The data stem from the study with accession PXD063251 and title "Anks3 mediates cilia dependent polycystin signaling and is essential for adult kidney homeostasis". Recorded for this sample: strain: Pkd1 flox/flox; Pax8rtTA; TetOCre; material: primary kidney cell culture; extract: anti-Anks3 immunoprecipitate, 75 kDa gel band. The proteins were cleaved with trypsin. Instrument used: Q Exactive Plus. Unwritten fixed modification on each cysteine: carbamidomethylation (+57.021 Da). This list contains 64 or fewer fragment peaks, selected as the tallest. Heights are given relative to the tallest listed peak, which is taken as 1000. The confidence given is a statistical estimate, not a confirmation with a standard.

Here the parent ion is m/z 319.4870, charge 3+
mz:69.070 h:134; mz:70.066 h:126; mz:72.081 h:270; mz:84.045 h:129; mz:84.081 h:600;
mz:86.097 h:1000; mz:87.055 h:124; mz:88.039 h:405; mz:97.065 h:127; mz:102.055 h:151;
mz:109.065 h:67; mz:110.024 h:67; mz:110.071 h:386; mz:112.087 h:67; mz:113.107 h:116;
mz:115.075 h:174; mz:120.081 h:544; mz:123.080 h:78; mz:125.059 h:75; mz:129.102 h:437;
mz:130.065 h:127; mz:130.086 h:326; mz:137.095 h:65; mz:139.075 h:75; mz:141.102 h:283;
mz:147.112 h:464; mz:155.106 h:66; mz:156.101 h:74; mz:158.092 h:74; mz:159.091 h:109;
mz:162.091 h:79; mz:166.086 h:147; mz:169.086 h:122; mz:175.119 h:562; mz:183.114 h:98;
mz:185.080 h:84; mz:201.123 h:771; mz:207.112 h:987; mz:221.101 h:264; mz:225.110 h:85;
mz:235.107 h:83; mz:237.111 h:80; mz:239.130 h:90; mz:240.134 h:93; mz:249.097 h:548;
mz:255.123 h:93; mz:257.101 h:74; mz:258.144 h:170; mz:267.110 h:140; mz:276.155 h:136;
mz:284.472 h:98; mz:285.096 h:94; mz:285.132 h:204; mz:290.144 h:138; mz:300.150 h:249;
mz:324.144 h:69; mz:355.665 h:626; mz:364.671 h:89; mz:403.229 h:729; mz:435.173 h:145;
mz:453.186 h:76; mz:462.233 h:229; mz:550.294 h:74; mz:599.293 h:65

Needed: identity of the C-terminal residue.
K, that is, lysine.

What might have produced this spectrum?
DLEHWEK
P(correct): 0.99
Next best: nothing close

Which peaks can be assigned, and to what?
84.045,imm(E-H2O)
84.081,imm(K-NH3)
86.097,imm(L/I)
88.039,a1
102.055,imm(E)
110.071,imm(H)
129.102,y1-H2O
130.086,y1-NH3
147.112,y1
159.091,imm(W)
201.123,a2
258.144,y2-H2O
276.155,y2
300.150,y4++
355.665,y5-H2O++
364.671,y5++
453.186,internal-EHW
462.233,y3
599.293,y4

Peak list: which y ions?
y1, y2, y3, y4 and y5.

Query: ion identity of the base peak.
m/z 86.097 = imm(L/I); the immonium ion of leucine or isoleucine.

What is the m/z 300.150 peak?
The peak at m/z 300.150 comes from y4++, that is, the last 4 residues (HWEK), charge 2+.

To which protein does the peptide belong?
RNA polymerase II-associated protein 3 (Rpap3, Q9D706), residues 27 to 33.